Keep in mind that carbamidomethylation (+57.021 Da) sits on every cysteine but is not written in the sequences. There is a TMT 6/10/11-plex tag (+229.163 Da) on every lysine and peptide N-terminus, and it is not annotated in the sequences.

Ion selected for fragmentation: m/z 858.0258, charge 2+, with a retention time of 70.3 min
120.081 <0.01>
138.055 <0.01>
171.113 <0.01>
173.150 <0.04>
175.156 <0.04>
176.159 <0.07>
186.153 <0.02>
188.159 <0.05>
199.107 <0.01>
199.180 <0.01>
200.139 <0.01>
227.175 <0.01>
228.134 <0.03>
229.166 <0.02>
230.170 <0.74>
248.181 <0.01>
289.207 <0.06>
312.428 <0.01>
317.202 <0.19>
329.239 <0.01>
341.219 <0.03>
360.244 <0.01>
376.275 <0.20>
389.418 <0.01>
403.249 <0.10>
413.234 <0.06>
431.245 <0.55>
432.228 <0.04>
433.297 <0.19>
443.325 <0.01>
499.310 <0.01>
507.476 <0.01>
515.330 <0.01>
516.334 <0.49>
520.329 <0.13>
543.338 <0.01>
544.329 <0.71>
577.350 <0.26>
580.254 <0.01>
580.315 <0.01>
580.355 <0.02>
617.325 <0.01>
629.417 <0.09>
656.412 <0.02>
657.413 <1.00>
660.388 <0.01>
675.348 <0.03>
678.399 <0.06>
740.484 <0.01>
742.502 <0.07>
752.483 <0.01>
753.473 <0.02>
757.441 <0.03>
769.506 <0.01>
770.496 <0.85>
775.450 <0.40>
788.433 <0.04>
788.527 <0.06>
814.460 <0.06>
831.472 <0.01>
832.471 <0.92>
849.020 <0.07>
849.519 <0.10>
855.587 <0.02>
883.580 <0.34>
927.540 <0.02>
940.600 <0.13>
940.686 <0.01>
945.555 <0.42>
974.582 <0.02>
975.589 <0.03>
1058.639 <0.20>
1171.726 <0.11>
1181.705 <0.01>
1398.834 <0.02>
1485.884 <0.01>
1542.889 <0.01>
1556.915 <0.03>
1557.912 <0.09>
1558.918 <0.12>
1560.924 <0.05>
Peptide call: SNILLLGPTGSGK
Confidence: confident, 99%
Modifications: only the fixed ones; Molecular formula: C71[13C]8H137N17[15N]2O22; Mass error: -1.4 ppm; Cleavages seen: 12 of 12; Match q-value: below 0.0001; Protein match: ATP-dependent clpX-like chaperone, mitochondrial (Clpx, Q9JHS4); Position in protein: 288-300; Measured neutral mass: 1714.037 Da
Fragment matches: 376.275 y1; 433.297 y2; 520.329 y3; 577.350 y4; 678.399 y5; 775.450 y6; 832.471 y7; 945.555 y8; 1058.639 y9; 1171.726 y10; 317.202 b1; 431.245 b2; 544.329 b3; 657.413 b4; 770.496 b5; 883.580 b6; 940.600 b7; 660.388 y5-H2O; 757.441 y6-H2O; 814.460 y7-H2O; 927.540 y8-H2O; 413.234 b2-H2O; 752.483 b5-H2O; 753.473 b5-NH3; 289.207 a1; 403.249 a2; 516.334 a3; 629.417 a4; 742.502 a5; 855.587 a6; 849.020 prec-H2O++; 849.519 prec-NH3++; 171.113 internal LG; 199.107 internal PT; 199.180 internal IL-CO; 200.139 internal NI-CO; 227.175 internal IL; 228.134 internal NI; 341.219 internal NIL; 230.170 tag ion

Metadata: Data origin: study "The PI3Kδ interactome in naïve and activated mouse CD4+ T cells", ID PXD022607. Material from Mus musculus was analysed. The sample: material: CD4+ T cell blasts; extract: streptavidin affinity purification; mixed: p110δ-AviTag vs control pull-down, unstimulated vs TCR-stimulated. The digesting enzyme was trypsin. Mass spectrometer: Q Exactive Plus. Fragmentation method: HCD.